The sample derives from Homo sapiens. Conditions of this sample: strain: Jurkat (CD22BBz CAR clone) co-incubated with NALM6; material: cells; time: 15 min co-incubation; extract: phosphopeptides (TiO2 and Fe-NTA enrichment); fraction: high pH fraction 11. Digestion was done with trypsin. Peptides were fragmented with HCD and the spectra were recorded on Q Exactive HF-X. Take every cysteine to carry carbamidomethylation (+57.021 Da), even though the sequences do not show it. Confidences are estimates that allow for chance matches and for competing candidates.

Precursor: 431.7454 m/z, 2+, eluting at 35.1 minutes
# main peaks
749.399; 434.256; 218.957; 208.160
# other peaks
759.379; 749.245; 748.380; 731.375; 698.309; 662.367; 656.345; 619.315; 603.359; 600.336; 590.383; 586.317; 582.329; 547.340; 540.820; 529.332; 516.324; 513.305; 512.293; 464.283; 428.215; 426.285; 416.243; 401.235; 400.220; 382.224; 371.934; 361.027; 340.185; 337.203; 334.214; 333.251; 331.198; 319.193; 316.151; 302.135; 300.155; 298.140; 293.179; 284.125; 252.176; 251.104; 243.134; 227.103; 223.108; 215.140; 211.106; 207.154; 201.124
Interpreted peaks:
208.160	y2 +GK[Label:2H(4)]
337.203	y3 +E
434.256	y4 +P
547.340	y5 +I
662.367	y6 +D
749.399	y7 +S
201.124	b2 +LS
316.151	b3 +D
319.193	y3-H2O
416.243	y4-H2O
529.332	y5-H2O
298.140	b3-H2O
284.125	internal-PEG
340.185	internal-IPE
Shortlist:
- LSDIPEGK[Label:2H(4)]	99%
Mods: a SILAC label on K8
Molecular formula: C37H59[2H]4N9O14
Error: +2.0 ppm
Matched intensity: 40%
Bond coverage: 6 of 7
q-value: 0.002
Observed mass: 861.476 Da